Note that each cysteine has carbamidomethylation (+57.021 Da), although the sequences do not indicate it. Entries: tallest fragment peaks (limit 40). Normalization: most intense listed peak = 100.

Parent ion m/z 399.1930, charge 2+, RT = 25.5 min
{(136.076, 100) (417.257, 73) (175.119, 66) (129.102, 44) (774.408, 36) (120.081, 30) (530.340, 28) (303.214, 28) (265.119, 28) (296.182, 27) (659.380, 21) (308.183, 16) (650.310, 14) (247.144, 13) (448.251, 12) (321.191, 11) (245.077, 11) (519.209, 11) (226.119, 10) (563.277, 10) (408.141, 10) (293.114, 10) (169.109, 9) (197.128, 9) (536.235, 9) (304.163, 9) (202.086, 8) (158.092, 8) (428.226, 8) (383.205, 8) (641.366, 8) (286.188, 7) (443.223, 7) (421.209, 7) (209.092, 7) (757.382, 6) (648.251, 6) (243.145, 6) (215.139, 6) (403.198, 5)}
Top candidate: FSDVSSR
ID confidence: very high, 99%
Could also be: nothing close
Mods: none; Chemical formula: C33H52N10O13; Theoretical neutral mass: 796.3715 Da; Error: -0.1 ppm; Matched intensity: 20%; Bonds covered: 5 of 6; Protein match: 2-succinyl-5-enolpyruvyl-6-hydroxy-3-cyclohexene-1-carboxylate synthase (menD, P9WK11); Residues: 485-491; Neutral mass: 796.371 Da; Residues the ladder does not order: V4-S5
Peaks accounted for:
- F immonium, 120.081
- y(1)-NH3, 158.092
- y(1), 175.119
- y(4), 448.251
- b(5), 536.235
- y(5), 563.277
- y(6), 650.310
Probably co-isolated: KYEDEINKR, 3+, precursor 398.88. Ions: y(2) 303.214, y(3) 417.257, b(3) 421.209, y(4) 530.340, y(5) 659.380, y(6) 774.408

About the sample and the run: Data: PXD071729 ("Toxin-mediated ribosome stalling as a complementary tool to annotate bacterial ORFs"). Source organism: Mycobacterium tuberculosis H37Rv. For digestion, trypsin was used. These spectra were measured on Orbitrap Eclipse.